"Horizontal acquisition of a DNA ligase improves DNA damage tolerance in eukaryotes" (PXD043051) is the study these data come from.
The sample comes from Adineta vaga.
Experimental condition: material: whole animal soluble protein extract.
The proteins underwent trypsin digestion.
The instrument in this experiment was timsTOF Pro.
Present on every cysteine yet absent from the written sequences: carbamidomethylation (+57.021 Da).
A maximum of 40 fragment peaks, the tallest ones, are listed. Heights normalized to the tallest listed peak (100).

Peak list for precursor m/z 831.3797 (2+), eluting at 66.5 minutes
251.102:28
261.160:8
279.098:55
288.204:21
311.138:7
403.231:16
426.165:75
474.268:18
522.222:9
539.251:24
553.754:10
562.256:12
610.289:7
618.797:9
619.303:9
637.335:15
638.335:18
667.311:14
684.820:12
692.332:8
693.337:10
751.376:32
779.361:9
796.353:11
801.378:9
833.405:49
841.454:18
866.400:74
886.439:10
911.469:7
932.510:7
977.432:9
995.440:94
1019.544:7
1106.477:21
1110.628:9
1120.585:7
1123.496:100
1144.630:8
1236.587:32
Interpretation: DYFLQEDNYADIR
Certainty: 99%
Close rivals: n/a
Calculated monoisotopic mass: 1660.7369 Da | Error: +4.8 ppm | Bond coverage: 10 of 12 | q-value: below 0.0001 | Neutral mass: 1660.745 Da
Peak labels:
y2+ 288.20
y3+ 403.23
y4+ 474.27
y5+ 637.34
y6+ 751.38
y7+ 866.40
y8+ 995.44
y9+ 1123.50
y9++ 562.26
y10+ 1236.59
y10++ 618.80
y11++ 692.33
b2+ 279.10
b3+ 426.17
b4+ 539.25
b5+ 667.31
b6+ 796.35
y8-H2O+ 977.43
y9-NH3+ 1106.48
y10-NH3++ 610.29
a2+ 251.10
FL internal 261.16
YF internal 311.14
y10++ isotope 619.30